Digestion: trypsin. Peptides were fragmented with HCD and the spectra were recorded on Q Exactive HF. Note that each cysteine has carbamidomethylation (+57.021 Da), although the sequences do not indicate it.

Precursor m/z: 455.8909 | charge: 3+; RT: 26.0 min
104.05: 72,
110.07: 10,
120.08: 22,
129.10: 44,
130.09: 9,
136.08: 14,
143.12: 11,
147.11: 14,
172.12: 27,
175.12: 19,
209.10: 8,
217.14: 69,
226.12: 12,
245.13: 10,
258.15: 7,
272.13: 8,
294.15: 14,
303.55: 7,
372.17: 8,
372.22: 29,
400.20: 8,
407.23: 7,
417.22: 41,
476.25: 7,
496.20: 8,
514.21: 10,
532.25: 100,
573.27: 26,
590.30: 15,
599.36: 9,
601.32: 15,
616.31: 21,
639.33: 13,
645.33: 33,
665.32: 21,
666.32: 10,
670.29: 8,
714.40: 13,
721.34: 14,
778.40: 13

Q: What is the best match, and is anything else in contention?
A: KEAFNMIDQNR
How sure: 0.99
Lower-ranked matches: none found

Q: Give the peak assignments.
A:
104.05	imm(M)
120.08	imm(F)
175.12	y1
217.14	int. MI-CO
245.13	int. MI
258.15	b2
272.13	y2-NH3
400.20	y3-NH3
417.22	y3
476.25	b4
532.25	y4
573.27	b5-NH3
590.30	b5
645.33	y5
721.34	b6

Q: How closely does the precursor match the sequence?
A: A theoretical m/z of 455.8908 puts the error at +0.1 ppm.

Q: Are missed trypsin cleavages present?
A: 1, on the C-terminal side of K1.

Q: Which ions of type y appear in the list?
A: y1, y3, y4 and y5.